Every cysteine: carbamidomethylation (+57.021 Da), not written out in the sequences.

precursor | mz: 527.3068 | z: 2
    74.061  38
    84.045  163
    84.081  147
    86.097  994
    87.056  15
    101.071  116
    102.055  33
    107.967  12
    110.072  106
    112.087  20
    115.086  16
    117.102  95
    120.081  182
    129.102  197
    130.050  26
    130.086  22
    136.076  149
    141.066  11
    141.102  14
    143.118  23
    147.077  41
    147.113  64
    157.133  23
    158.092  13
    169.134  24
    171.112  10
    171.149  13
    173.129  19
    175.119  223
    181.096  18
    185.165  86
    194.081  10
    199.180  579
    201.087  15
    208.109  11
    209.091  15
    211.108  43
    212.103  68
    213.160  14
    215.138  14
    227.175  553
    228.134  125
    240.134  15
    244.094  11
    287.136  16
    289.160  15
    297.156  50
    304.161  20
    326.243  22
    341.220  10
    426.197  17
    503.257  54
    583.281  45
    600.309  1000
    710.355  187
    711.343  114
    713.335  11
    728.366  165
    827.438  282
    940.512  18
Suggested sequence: ILVQPAQER (confidence 99%)
PTMs: none
Formula: C46H80N14O14
Theoretical neutral mass: 1052.5978 Da
Mass error: +1.1 ppm
Bond coverage: 7 of 8
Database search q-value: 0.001
Protein: Peptidoglycan binding domain-containing protein (CDV28_10443, A0A521G3U6)
Residues: 262-270
Observed mass: 1052.599 Da
Order taken from the database: A6-Q7
Matched peaks:
600.309: y5+
86.097: imm L/I
199.180: a2+
227.175: b2+
827.438: y7+
175.119: y1+
710.355: y6-H2O+
728.366: y6+
84.045: imm E-H2O
228.134: int. VQ
101.071: imm Q
711.343: y6-NH3+
185.165: int. LV-CO
503.257: y4+
297.156: int. QPA
583.281: y5-NH3+
102.055: imm E
326.243: b3+
304.161: y2+
112.087: imm R-NH3
940.512: y8+
426.197: int. PAQE
287.136: y2-NH3+
213.160: int. LV
158.092: y1-NH3+
341.220: int. LVQ

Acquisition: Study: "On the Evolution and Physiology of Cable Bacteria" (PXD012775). Origin (species): Candidatus Electronema. Digested with trypsin. Data were collected on Q Exactive. These are deconvoluted peaks, so an ion of higher charge, the precursor included, can appear at its 1+ m/z.